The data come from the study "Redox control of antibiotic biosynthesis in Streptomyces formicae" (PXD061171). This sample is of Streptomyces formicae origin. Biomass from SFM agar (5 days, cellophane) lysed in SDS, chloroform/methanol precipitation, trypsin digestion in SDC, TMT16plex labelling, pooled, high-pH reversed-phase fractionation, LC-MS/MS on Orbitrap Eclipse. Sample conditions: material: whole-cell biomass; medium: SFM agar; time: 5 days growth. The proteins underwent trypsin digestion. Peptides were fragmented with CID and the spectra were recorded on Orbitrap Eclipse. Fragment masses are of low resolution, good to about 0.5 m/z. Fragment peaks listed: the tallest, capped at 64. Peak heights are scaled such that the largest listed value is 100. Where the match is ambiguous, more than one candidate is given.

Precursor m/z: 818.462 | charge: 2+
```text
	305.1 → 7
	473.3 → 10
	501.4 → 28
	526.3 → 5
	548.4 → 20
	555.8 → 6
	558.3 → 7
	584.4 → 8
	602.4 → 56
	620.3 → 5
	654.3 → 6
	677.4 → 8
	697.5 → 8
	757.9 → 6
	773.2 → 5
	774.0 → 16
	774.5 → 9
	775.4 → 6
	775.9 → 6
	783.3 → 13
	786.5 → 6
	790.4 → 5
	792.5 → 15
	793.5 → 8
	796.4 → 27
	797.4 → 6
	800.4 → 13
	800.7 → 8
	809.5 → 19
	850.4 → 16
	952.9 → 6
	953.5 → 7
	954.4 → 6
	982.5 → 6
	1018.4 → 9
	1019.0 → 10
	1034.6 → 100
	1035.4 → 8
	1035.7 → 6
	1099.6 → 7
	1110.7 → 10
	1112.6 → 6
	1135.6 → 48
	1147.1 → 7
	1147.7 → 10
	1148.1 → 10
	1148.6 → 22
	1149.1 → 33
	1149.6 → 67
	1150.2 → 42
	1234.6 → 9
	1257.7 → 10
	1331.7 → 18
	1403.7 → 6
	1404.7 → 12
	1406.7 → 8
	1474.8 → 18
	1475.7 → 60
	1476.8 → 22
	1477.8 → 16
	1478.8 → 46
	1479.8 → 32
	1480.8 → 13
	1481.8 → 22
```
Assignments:
y4 526.3
y6 +GA 654.3
y8 +PV 850.4
y10 +PS 1034.6
y11 +T 1135.6
y12 +V 1234.6
b2 +[TMTpro]-PV 501.4
b3 +T 602.4
b5 +PS 786.5
b7 +PV 982.5
b9 +GA 1110.7
b10 +F 1257.7
b11 +F 1404.7
b3-H2O 584.4
a2 473.3
parent-H2O^2 809.5
y10+i 1035.4
Sequence: [TMTpro]-PVTPSPVGAFFGR (prob. 0.99)
Modifications: a TMTpro tag on the N-terminus
Formula: C71[13C]7H119N17[15N]2O19
Theoretical neutral mass: 1634.9105 Da
Matched intensity: 33%
Protein: Protein serine/threonine kinase (KY5_4700, A0A291QDS2)
Measured neutral mass: 1634.909 Da
Residues whose order the peaks leave open: P4-S5, P6-V7, G8-A9, G12-R13